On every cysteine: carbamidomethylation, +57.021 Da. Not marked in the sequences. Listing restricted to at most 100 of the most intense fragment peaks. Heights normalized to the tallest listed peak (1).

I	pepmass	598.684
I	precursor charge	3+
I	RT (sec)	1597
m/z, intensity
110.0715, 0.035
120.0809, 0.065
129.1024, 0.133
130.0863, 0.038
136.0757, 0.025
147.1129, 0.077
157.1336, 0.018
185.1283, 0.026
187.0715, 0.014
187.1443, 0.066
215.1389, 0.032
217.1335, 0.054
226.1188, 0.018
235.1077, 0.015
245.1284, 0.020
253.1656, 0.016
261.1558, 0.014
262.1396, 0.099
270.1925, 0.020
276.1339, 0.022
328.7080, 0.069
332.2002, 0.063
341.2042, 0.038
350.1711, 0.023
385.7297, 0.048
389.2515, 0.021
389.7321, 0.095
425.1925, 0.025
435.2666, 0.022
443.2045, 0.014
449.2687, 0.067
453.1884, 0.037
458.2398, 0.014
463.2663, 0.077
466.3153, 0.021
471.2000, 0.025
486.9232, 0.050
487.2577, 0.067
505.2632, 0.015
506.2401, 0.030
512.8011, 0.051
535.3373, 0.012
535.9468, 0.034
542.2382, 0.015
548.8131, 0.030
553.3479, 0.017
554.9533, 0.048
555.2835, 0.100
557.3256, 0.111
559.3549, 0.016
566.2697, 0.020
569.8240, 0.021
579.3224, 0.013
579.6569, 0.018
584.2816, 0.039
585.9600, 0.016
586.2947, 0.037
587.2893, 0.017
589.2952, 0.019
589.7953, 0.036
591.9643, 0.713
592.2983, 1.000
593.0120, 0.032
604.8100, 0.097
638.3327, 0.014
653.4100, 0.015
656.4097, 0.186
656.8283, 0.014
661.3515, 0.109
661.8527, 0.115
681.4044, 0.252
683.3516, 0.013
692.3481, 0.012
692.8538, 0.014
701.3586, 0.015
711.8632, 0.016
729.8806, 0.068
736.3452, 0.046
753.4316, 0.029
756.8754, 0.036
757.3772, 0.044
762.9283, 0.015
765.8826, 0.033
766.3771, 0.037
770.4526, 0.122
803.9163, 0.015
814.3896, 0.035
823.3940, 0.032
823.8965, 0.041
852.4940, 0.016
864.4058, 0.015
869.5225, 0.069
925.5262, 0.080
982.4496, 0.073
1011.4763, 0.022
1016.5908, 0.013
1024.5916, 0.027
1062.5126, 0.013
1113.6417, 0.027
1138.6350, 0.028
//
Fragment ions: Imm-F = 120.0809, y1-H2O = 129.1024, y1-NH3 = 130.0863, y1 = 147.1129, b2-NH3 = 253.1656, y2 = 261.1558, b2 = 270.1925, y6(2+) = 328.7080, b6-H2O(2+) = 332.2002, b6(2+) = 341.2042, y7(2+) = 385.7297, y3 = 389.2515, b7(2+) = 389.7321, y8(2+) = 435.2666, PFVN internal = 458.2398, b8(2+) = 463.2663, b4 = 466.3153, b9(2+) = 512.8011, b5-H2O = 535.3373, y10-NH3(2+) = 548.8131, b5 = 553.3479, y10(2+) = 557.3256, y5 = 559.3549, b10(2+) = 569.8240, p-NH3(3+) = 593.0120, a6 = 653.4100, y6 = 656.4097, b6 = 681.4044, y7-NH3 = 753.4316, y14(2+) = 762.9283, y7 = 770.4526, y8-NH3 = 852.4940, y8 = 869.5225, b8 = 925.5262, y9 = 1016.5908, b9 = 1024.5916, y10 = 1113.6417, b10 = 1138.6350
Best candidate: IRPVSQPFVNPAVKNK
Match confidence: near certain, 99%
PTMs: none | Molecular formula: C82H136N24O21 | Theoretical neutral mass: 1793.0312 Da | Matched intensity: 34% | Backbone bonds with an ion: 12 of 15 | Measured neutral mass: 1793.030 Da | Order not fixed by the main ion series: I1-R2, P3-V4, A12-V13

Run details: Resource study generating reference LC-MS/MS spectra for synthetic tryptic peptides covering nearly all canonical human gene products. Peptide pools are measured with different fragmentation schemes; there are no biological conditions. Recorded for this sample: run type: standard. The method of fragmentation was HCD. The peptides are synthetic standards.